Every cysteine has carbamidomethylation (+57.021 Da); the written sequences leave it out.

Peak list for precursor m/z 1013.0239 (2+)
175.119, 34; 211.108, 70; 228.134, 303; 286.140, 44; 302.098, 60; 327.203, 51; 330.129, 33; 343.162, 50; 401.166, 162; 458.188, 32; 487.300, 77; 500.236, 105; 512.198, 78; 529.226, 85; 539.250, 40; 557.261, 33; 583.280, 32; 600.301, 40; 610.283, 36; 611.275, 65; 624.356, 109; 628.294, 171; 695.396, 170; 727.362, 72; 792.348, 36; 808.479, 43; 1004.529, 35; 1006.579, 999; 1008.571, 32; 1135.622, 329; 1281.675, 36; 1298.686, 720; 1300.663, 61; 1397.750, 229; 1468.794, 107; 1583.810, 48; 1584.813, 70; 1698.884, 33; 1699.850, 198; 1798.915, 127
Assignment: VQVDDAVYEPTIAHAQLR
Match probability: 99%
Chemical formula: C89H141N25O29
Bonds covered: 13 of 17
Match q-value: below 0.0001
Residues whose order the peaks leave open: V1-Q2, P10-T11, A15-L17
Matched peaks:
m/z 1006.579: y9
m/z 1298.686: y11
m/z 1135.622: y10
m/z 228.134: b2
m/z 1397.750: y12
m/z 628.294: b6
m/z 695.396: y6
m/z 401.166: int(VDDA)
m/z 624.356: y5
m/z 1468.794: y13
m/z 487.300: y4
m/z 727.362: b7
m/z 211.108: b2-NH3
m/z 1584.813: y14 iso1
m/z 302.098: int(DDA)
m/z 327.203: b3
m/z 343.162: int(QVD)
m/z 1583.810: y14
m/z 286.140: int(DAV)
m/z 808.479: y7
m/z 539.250: b5-H2O
m/z 600.301: a6
m/z 610.283: b6-H2O
m/z 175.119: y1
m/z 557.261: b5
m/z 330.129: int(VDD)
m/z 458.188: int(QVDD)

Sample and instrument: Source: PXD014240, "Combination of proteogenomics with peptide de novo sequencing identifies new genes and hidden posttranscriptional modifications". Sample source (organism): Sordaria macrospora. Recorded for this sample: strain: R19027 (wild type); genotype: wild type; genome: PRJNA391581; material: mycelium; time: 7 days; medium: BMM liquid medium; method: trypsin digestion, pH 8. Peptides were produced with trypsin as the protease.